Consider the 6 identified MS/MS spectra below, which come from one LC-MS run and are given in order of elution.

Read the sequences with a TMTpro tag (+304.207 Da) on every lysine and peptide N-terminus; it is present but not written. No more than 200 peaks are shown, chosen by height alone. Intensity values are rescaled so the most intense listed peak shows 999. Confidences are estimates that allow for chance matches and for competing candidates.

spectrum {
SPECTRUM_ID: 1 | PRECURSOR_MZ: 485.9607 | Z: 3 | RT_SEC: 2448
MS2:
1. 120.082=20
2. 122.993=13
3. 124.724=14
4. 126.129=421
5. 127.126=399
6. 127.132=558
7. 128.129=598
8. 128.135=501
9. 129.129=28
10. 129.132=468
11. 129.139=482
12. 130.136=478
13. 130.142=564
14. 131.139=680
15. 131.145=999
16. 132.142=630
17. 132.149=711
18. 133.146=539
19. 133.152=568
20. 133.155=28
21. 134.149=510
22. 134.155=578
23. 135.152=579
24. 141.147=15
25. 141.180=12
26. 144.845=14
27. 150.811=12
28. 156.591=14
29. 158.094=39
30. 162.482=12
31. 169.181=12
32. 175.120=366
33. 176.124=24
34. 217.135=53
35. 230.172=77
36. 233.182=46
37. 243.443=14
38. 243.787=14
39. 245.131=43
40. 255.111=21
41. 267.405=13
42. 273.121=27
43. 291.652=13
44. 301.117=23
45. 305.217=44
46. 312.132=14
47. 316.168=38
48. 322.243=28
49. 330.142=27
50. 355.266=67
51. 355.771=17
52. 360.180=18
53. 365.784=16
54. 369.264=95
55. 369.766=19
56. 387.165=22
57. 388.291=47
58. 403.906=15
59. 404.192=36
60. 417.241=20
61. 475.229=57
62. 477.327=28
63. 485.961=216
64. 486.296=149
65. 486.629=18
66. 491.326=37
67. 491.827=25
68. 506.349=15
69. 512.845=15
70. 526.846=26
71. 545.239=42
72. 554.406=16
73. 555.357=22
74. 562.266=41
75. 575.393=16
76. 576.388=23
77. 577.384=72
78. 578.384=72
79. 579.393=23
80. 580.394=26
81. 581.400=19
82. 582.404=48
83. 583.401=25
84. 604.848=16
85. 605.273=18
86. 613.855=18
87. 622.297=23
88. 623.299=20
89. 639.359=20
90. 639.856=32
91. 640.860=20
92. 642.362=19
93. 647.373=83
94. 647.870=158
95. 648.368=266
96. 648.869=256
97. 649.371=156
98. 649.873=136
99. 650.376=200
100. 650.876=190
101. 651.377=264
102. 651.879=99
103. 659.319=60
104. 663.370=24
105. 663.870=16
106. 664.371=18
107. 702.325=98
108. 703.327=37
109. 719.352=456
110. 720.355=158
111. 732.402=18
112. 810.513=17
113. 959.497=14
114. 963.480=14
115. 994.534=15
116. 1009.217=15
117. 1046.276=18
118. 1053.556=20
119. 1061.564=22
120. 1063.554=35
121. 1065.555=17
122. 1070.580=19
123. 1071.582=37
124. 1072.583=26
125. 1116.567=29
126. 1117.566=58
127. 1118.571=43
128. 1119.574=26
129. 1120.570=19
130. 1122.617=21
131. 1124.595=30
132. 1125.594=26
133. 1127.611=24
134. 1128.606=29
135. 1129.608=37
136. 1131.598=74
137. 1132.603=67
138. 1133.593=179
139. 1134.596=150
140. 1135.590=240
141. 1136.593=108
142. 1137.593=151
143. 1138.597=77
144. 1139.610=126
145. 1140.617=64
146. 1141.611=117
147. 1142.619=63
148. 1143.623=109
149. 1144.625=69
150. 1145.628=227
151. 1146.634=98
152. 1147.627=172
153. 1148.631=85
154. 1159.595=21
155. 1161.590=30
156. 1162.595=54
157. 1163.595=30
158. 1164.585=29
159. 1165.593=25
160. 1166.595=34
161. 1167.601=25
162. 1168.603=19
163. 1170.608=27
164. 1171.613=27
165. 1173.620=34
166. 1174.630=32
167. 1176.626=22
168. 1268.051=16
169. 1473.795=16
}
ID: KPFAGGDR
P(correct): 99%
Matched intensity: 66%
Bond coverage: 6 of 7
Protein: Caskin-1 (Caskin1, Q6P9K8)
Protein positions: 380-387
Neutral mass: 1454.860 Da
Assigned peaks: immonium F (120.082) | reporter ion (126.129) | reporter ion (127.126) | reporter ion (127.132) | reporter ion (128.129) | reporter ion (128.135) | reporter ion (129.129) | reporter ion (129.132) | reporter ion (129.139) | reporter ion (130.136) | reporter ion (130.142) | reporter ion (131.139) | reporter ion (131.145) | reporter ion (132.142) | reporter ion (132.149) | reporter ion (133.146) | reporter ion (133.152) | reporter ion (133.155) | reporter ion (134.149) | reporter ion (134.155) | reporter ion (135.152) | y1-NH3 (158.094) | y1 (175.120) | y1 M+1 (176.124) | y2-NH3 (273.121) | int(AGGD) (301.117) | cleaved tag (305.217) | int(PFA) (316.168) | y3-NH3 (330.142) | y7^2+ (360.180) | b1^2+ (369.264) | b1^2+ M+1 (369.766) | y4-NH3 (387.165) | y4 (404.192) | y5 (475.229) | parent^3+ (485.961) | parent^3+ M+1 (486.296) | parent^3+ M+2 (486.629) | b3^2+ (491.326) | b3^2+ M+1 (491.827) | b4^2+ (526.846) | int(PFAGGD) (545.239) | b5^2+ (555.357) | y6-NH3 (605.273) | y6 (622.297) | y7-NH3 (702.325) | y7-NH3 M+1 (703.327) | y7 (719.352) | y7 M+1 (720.355)

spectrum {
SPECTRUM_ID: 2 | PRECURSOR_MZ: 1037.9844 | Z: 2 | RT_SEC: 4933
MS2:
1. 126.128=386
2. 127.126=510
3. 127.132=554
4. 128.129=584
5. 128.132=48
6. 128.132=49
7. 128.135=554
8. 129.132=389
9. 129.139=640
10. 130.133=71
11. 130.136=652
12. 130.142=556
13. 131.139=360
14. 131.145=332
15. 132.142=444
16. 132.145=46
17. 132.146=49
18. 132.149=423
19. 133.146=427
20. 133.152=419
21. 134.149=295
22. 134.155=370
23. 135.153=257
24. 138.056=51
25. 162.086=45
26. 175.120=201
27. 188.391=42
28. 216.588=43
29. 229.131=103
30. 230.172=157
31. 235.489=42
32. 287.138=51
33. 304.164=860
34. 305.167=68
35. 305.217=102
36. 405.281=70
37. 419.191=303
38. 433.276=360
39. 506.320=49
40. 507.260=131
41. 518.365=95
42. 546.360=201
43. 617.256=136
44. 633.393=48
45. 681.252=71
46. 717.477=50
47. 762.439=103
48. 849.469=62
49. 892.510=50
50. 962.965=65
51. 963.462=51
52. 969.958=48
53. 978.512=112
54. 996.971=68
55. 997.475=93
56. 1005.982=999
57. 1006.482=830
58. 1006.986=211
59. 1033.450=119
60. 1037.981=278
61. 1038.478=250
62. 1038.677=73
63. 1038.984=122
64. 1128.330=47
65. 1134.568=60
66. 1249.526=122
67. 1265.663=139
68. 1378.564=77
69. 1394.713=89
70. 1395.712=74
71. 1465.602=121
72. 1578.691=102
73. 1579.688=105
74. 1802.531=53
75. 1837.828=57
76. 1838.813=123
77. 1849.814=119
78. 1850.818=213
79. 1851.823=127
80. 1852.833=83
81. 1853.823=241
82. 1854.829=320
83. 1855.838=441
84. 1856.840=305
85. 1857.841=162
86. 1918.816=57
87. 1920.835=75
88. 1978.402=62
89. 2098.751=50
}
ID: QLSESESSLEM[Oxidation]DDER
P(correct): 99%
Matched intensity: 80%
Bond coverage: 11 of 14
Protein: Coiled-coil domain-containing protein 6 (Ccdc6, D3YZP9)
Protein positions: 314-328
Neutral mass: 2073.954 Da
Assigned peaks: reporter ion (126.128) | reporter ion (127.126) | reporter ion (127.132) | reporter ion (128.129) | reporter ion (128.132) | reporter ion (128.132) | reporter ion (128.135) | reporter ion (129.132) | reporter ion (129.139) | reporter ion (130.133) | reporter ion (130.136) | reporter ion (130.142) | reporter ion (131.139) | reporter ion (131.145) | reporter ion (132.142) | reporter ion (132.145) | reporter ion (132.146) | reporter ion (132.149) | reporter ion (133.146) | reporter ion (133.152) | reporter ion (134.149) | reporter ion (134.155) | reporter ion (135.153) | y1 (175.120) | y2-NH3 (287.138) | y2 (304.164) | y2 M+1 (305.167) | cleaved tag (305.217) | a1 (405.281) | y3 (419.191) | b1 (433.276) | a2 (518.365) | b2 (546.360) | y5-CH4SO (617.256) | b3 (633.393) | y5 (681.252) | b4 (762.439) | b5 (849.469) | b6 (978.512) | parent-CH4SO^2+ (1005.982) | parent-CH4SO^2+ M+1 (1006.482) | parent-CH4SO^2+ M+2 (1006.986) | y9-CH4SO (1033.450) | parent^2+ (1037.981) | parent^2+ M+1 (1038.478) | parent^2+ M+2 (1038.984) | b8-H2O (1134.568) | y11-CH4SO (1249.526) | b9 (1265.663) | y12-CH4SO (1378.564) | b10 (1394.713) | b10 M+1 (1395.712) | y13-CH4SO (1465.602) | y14-CH4SO (1578.691) | y14-CH4SO M+1 (1579.688)

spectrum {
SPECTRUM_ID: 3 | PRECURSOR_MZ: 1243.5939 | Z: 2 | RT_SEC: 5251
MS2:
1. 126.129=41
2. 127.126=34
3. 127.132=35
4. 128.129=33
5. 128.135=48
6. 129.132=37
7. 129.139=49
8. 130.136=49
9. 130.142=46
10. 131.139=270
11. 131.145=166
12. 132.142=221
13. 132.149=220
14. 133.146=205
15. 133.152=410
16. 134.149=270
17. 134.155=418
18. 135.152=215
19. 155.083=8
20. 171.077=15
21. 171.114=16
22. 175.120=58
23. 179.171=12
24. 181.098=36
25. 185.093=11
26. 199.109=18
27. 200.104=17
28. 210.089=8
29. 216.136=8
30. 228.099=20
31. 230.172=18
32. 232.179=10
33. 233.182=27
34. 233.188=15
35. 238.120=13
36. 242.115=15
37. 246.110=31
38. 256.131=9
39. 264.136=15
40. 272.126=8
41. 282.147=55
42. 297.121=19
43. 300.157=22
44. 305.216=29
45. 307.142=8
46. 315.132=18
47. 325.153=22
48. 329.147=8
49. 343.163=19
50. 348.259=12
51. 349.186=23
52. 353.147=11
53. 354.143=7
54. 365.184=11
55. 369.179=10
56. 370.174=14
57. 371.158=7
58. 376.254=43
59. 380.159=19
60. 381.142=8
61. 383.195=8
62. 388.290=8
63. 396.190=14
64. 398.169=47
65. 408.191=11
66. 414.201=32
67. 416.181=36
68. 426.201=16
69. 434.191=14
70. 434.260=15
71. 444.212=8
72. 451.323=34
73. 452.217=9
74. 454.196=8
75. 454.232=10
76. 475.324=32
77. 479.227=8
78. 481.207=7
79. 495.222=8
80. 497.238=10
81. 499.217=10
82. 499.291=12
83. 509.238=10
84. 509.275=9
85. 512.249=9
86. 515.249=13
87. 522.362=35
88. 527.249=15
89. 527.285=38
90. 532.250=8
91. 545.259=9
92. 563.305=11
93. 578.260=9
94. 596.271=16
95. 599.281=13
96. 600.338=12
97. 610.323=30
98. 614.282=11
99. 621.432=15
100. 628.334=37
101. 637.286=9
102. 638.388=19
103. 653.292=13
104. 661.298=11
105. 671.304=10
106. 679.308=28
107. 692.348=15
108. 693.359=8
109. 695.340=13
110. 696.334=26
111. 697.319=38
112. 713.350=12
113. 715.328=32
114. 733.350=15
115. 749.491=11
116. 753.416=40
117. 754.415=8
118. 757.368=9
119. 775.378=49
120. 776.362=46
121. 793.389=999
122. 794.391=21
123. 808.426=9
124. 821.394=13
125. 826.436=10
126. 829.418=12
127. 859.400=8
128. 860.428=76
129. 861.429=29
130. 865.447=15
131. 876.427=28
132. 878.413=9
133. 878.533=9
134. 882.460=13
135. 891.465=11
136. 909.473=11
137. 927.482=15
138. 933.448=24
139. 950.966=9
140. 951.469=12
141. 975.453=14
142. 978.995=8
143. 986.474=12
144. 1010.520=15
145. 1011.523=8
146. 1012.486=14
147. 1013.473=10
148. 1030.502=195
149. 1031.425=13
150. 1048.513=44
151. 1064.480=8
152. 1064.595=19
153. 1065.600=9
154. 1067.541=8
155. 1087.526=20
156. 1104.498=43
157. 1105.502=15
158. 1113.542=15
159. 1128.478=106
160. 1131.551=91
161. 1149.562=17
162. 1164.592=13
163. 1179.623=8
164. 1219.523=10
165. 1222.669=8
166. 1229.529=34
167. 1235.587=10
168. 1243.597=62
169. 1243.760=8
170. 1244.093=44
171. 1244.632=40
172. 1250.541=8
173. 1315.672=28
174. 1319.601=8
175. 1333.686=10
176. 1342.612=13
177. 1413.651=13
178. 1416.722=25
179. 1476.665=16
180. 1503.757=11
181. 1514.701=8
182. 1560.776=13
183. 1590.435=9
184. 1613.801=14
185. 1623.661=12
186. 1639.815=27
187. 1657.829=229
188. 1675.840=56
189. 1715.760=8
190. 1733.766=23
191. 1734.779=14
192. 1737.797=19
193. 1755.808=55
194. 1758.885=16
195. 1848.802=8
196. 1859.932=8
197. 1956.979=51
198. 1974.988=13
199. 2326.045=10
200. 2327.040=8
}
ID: AVYDEQGTVDEDSAGLNQDR
P(correct): 90%
Matched intensity: 45%
Bond coverage: 13 of 19
Protein: DnaJ homolog subfamily C member 9 (Dnajc9, Q91WN1)
Protein positions: 76-95
Neutral mass: 2485.173 Da
Assigned peaks: reporter ion (126.129) | reporter ion (127.126) | reporter ion (127.132) | reporter ion (128.129) | reporter ion (128.135) | reporter ion (129.132) | reporter ion (129.139) | reporter ion (130.136) | reporter ion (130.142) | reporter ion (131.139) | reporter ion (131.145) | reporter ion (132.142) | reporter ion (132.149) | reporter ion (133.146) | reporter ion (133.152) | reporter ion (134.149) | reporter ion (134.155) | reporter ion (135.152) | y1 (175.120) | cleaved tag (305.216) | a1 (348.259) | b1 (376.254) | b2 (475.324) | y4 (532.250) | b3 (638.388) | b4 (753.416) | b4 M+1 (754.415) | y8 (860.428) | y8 M+1 (861.429) | b5 (882.460) | y9 (975.453) | b6 (1010.520) | b6 M+1 (1011.523) | b7 (1067.541) | y10 (1104.498) | y10 M+1 (1105.502) | y11 (1219.523) | parent^2+ (1243.597) | parent^2+ M+1 (1244.093) | y14 (1476.665) | y16-H2O (1715.760) | y16 (1733.766) | y16 M+1 (1734.779) | y17 (1848.802)

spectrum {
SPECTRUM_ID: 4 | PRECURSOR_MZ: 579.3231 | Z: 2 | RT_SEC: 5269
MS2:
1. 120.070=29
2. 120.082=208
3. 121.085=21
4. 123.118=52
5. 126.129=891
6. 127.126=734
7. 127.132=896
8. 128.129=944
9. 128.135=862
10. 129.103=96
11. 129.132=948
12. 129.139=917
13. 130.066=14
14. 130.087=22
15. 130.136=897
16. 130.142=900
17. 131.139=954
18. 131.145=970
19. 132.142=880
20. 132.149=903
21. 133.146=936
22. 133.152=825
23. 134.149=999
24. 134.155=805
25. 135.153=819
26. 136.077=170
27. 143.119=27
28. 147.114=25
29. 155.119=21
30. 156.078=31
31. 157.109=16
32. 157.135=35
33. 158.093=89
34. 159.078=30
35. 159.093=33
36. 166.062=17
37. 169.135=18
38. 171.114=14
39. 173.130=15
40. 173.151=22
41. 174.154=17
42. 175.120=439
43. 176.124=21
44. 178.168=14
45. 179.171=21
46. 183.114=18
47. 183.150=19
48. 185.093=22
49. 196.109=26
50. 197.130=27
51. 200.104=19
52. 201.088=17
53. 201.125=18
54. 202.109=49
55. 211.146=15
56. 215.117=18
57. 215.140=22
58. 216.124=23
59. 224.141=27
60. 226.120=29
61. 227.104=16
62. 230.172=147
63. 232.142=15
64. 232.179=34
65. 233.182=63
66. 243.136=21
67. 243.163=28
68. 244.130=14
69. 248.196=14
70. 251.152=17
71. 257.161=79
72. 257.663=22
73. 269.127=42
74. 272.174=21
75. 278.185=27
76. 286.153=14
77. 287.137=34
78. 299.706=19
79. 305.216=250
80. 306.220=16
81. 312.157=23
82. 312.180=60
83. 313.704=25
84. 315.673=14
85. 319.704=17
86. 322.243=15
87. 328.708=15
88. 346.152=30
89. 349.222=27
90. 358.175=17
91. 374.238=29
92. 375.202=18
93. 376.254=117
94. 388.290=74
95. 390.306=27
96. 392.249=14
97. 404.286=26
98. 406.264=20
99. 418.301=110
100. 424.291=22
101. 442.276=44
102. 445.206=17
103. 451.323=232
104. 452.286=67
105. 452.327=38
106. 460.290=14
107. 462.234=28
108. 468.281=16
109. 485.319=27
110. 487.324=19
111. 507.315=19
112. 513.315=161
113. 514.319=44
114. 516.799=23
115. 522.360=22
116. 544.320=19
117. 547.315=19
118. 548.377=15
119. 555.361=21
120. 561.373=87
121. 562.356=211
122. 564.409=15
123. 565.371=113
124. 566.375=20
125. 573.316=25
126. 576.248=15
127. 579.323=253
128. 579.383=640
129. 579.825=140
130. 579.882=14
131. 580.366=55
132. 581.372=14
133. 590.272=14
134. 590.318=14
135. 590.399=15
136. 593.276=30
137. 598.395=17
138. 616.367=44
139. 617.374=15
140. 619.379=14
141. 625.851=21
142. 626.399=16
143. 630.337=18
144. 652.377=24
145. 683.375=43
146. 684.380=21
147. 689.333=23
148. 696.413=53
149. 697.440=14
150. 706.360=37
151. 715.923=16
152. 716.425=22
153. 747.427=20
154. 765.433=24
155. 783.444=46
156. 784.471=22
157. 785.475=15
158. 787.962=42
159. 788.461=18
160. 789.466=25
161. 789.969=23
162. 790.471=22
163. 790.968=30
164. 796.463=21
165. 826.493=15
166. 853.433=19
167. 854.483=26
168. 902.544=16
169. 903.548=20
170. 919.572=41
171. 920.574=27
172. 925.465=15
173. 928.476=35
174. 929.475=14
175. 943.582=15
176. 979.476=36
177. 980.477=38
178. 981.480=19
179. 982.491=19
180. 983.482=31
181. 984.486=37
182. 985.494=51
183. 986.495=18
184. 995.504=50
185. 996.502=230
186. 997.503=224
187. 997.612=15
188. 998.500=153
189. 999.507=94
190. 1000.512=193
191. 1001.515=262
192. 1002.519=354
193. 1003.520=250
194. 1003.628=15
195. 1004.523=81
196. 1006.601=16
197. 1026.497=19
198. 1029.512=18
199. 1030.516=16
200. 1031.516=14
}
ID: FLMSAER
P(correct): 95%
Matched intensity: 72%
Bond coverage: 6 of 6
Protein: von Willebrand factor A domain-containing protein 8 (Vwa8, Q8CC88)
Protein positions: 204-210
Neutral mass: 1156.632 Da
Assigned peaks: immonium F (120.082) | immonium F M+1 (121.085) | reporter ion (126.129) | reporter ion (127.126) | reporter ion (127.132) | reporter ion (128.129) | reporter ion (128.135) | reporter ion (129.132) | reporter ion (129.139) | reporter ion (130.136) | reporter ion (130.142) | reporter ion (131.139) | reporter ion (131.145) | reporter ion (132.142) | reporter ion (132.149) | reporter ion (133.146) | reporter ion (133.152) | reporter ion (134.149) | reporter ion (134.155) | reporter ion (135.153) | y1-H2O (157.109) | y1-NH3 (158.093) | y1 (175.120) | y1 M+1 (176.124) | y2-H2O (286.153) | y2-NH3 (287.137) | cleaved tag (305.216) | cleaved tag M+1 (306.220) | y3-NH3 (358.175) | y3 (375.202) | a1 (424.291) | y4-NH3 (445.206) | b1 (452.286) | y4 (462.234) | b2 (565.371) | b2 M+1 (566.375) | y5-NH3 (576.248) | parent^2+ (579.323) | parent^2+ M+1 (579.825) | y5 (593.276) | y6-NH3 (689.333) | b3 (696.413) | y6 (706.360) | b4-H2O (765.433) | b4 (783.444) | a5 (826.493) | b5 (854.483)

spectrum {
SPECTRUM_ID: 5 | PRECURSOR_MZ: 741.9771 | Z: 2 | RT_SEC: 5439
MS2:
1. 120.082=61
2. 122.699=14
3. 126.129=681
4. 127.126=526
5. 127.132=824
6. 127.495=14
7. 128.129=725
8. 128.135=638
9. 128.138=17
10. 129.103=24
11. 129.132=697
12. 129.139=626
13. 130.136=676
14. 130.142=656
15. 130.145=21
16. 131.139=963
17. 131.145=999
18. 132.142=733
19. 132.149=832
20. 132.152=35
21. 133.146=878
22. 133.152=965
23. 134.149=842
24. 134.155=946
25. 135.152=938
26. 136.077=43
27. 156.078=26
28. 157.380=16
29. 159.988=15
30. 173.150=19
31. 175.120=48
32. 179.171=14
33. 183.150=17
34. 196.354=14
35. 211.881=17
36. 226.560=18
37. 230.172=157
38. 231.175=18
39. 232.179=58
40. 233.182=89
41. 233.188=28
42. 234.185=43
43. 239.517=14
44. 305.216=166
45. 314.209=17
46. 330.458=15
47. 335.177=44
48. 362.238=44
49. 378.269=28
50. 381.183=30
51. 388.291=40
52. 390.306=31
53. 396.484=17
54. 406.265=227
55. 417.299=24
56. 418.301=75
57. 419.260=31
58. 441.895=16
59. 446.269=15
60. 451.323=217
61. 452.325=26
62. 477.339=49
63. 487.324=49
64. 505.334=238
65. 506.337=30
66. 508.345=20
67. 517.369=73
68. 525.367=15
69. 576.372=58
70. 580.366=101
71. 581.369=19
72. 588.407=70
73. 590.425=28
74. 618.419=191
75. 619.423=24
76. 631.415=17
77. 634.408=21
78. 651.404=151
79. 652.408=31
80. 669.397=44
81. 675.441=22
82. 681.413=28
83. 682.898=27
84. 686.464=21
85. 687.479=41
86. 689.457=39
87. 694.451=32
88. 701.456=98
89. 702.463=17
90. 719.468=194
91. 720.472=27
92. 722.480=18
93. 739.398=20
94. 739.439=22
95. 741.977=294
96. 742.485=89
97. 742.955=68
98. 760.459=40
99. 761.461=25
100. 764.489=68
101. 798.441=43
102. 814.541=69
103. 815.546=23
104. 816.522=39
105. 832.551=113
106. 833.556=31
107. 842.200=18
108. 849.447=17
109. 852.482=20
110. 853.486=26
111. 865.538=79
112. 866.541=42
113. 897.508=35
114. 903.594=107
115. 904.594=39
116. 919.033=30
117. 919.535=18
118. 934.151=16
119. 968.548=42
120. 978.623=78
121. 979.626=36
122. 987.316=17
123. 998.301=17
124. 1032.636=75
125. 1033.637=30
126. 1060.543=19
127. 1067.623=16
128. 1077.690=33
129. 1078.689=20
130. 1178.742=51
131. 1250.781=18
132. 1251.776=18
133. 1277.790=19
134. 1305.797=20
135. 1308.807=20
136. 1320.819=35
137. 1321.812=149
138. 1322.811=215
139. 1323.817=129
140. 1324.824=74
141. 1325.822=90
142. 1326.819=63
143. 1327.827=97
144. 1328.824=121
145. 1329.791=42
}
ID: TVLTLAEK
P(correct): 99%
Matched intensity: 84%
Bond coverage: 7 of 7
Protein: Janus kinase and microtubule-interacting protein 3 (Jakmip3, Q5DTN8)
Protein positions: 682-689
Neutral mass: 1481.940 Da
Assigned peaks: reporter ion (126.129) | reporter ion (127.126) | reporter ion (127.132) | reporter ion (128.129) | reporter ion (128.135) | reporter ion (128.138) | reporter ion (129.132) | reporter ion (129.139) | reporter ion (130.136) | reporter ion (130.142) | reporter ion (130.145) | reporter ion (131.139) | reporter ion (131.145) | reporter ion (132.142) | reporter ion (132.149) | reporter ion (132.152) | reporter ion (133.146) | reporter ion (133.152) | reporter ion (134.149) | reporter ion (134.155) | reporter ion (135.152) | cleaved tag (305.216) | int(VLT) (314.209) | a1 (378.269) | b1 (406.265) | y1 (451.323) | y1 M+1 (452.325) | a2 (477.339) | b2-H2O (487.324) | b2 (505.334) | b2 M+1 (506.337) | y2 (580.366) | y2 M+1 (581.369) | a3 (590.425) | b3 (618.419) | b3 M+1 (619.423) | y3 (651.404) | y3 M+1 (652.408) | b4-H2O (701.456) | b4-H2O M+1 (702.463) | b4 (719.468) | b4 M+1 (720.472) | parent^2+ (741.977) | parent^2+ M+1 (742.485) | y4 (764.489) | b5-H2O (814.541) | b5-H2O M+1 (815.546) | b5 (832.551) | b5 M+1 (833.556) | y5 (865.538) | y5 M+1 (866.541) | b6 (903.594) | b6 M+1 (904.594) | y6 (978.623) | y6 M+1 (979.626) | b7 (1032.636) | b7 M+1 (1033.637) | y7 (1077.690) | y7 M+1 (1078.689)

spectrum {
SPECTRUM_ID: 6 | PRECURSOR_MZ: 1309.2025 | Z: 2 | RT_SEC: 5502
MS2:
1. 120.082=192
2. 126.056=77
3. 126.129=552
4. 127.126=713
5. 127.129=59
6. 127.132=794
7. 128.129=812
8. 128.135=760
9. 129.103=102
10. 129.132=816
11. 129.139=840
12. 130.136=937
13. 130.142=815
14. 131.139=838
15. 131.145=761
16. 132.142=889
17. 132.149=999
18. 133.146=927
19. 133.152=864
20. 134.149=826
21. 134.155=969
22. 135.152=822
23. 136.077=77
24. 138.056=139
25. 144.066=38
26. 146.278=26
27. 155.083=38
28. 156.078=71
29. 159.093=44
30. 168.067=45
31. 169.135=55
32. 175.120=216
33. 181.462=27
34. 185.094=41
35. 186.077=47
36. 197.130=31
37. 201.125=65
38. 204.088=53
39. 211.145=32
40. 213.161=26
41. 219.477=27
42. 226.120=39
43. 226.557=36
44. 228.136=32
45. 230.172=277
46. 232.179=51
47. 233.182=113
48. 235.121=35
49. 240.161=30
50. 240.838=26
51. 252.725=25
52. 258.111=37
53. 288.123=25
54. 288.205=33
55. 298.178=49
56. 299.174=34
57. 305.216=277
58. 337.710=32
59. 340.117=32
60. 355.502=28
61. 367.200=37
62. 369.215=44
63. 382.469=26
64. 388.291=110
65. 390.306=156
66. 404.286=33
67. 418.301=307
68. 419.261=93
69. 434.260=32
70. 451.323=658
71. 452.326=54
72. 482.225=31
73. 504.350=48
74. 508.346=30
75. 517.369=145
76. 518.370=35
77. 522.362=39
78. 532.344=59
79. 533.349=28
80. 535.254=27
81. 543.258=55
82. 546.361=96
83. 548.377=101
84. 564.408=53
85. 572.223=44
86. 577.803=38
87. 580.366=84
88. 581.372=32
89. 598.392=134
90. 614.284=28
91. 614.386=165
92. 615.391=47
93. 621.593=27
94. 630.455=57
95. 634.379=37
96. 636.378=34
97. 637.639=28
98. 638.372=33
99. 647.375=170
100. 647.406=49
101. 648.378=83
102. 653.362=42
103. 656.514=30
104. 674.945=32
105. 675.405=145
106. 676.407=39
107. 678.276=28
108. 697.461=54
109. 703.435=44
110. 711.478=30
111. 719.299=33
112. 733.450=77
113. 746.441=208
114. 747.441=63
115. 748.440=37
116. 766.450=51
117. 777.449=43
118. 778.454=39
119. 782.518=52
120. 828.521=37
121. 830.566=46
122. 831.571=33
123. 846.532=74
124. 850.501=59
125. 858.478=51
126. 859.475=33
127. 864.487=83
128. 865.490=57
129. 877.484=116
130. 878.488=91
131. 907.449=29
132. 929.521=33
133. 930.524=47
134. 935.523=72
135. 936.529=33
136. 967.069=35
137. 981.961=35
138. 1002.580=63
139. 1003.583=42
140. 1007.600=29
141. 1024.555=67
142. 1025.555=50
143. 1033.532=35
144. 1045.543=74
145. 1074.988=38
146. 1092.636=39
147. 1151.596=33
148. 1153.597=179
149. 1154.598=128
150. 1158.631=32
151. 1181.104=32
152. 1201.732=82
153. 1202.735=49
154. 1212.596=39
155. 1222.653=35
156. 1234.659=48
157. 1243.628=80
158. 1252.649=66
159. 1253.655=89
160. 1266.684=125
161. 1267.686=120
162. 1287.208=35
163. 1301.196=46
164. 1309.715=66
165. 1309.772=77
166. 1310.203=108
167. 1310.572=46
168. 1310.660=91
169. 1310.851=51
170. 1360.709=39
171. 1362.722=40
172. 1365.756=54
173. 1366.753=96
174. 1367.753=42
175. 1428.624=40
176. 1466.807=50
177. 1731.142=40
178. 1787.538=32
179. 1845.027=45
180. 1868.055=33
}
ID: LQEAMFELVTSEASYYK
P(correct): 99%
Matched intensity: 74%
Bond coverage: 15 of 16
Protein: Ephexin-1 (Ngef, Q8CHT1)
Protein positions: 274-290
Neutral mass: 2616.390 Da
Assigned peaks: immonium F (120.082) | reporter ion (126.129) | reporter ion (127.126) | reporter ion (127.129) | reporter ion (127.132) | reporter ion (128.129) | reporter ion (128.135) | reporter ion (129.132) | reporter ion (129.139) | reporter ion (130.136) | reporter ion (130.142) | reporter ion (131.139) | reporter ion (131.145) | reporter ion (132.142) | reporter ion (132.149) | reporter ion (133.146) | reporter ion (133.152) | reporter ion (134.149) | reporter ion (134.155) | reporter ion (135.152) | immonium Y (136.077) | int(SEA) (288.123) | cleaved tag (305.216) | a1 (390.306) | b1 (418.301) | y1 (451.323) | y1 M+1 (452.326) | b2 (546.361) | y2 (614.386) | y2 M+1 (615.391) | a3 (647.406) | b3 (675.405) | b3 M+1 (676.407) | b4 (746.441) | b4 M+1 (747.441) | b4 M+2 (748.440) | y3 (777.449) | y3 M+1 (778.454) | y4 (864.487) | y4 M+1 (865.490) | b5 (877.484) | b5 M+1 (878.488) | y5 (935.523) | y5 M+1 (936.529) | b6 (1024.555) | b6 M+1 (1025.555) | y7 (1151.596) | b7 (1153.597) | b7 M+1 (1154.598) | y8 (1252.649) | y8 M+1 (1253.655) | b8 (1266.684) | b8 M+1 (1267.686) | b9 (1365.756) | b10 (1466.807)

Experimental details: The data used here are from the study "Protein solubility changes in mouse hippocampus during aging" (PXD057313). organism=Mus musculus. Experimental condition: run type: fraction series; material: hippocampus; fraction: 13. Enzyme used for proteolysis: trypsin. The instrument in this experiment was Orbitrap Exploris 480; ions were fragmented by HCD.